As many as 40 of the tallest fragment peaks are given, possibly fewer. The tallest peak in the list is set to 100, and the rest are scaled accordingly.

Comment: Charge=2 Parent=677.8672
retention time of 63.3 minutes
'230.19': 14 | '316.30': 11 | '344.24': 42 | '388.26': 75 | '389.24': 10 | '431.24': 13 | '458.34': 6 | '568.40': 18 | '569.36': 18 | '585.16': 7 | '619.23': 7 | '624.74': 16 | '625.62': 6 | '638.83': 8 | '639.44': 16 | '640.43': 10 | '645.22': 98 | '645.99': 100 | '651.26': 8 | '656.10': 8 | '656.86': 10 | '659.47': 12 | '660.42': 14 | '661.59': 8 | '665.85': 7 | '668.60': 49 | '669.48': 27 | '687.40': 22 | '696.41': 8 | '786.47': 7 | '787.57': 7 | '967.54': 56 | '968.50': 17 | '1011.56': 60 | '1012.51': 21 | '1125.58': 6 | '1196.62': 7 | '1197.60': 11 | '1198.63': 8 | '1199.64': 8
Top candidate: [+229.1629]-NPQVPSDGGVR
Probability: 90%
Alternatives: -
Precursor error: -0.4 ppm
Backbone bonds with an ion: 4 of 10
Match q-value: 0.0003
Order not fixed by the main ion series: P2-Q3, P5-D7, G8-R11
Interpreted peaks: 388.26 y4+, 1011.56 y10+, 967.54 b7+, 344.24 b1+, 687.40 y7+, 1012.51 y10+ 13C, 569.36 b3+, 968.50 b7+ 13C, 316.30 a1+, 389.24 y4+ 13C, 651.26 b4-NH3+, 786.47 y8+

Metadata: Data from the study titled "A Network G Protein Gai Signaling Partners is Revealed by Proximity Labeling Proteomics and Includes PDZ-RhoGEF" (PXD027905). The biological material was derived from Homo sapiens. For digestion, trypsin was used. Which instrument and fragmentation? Orbitrap Fusion and CID. Fragment tolerance: 0.5 m/z.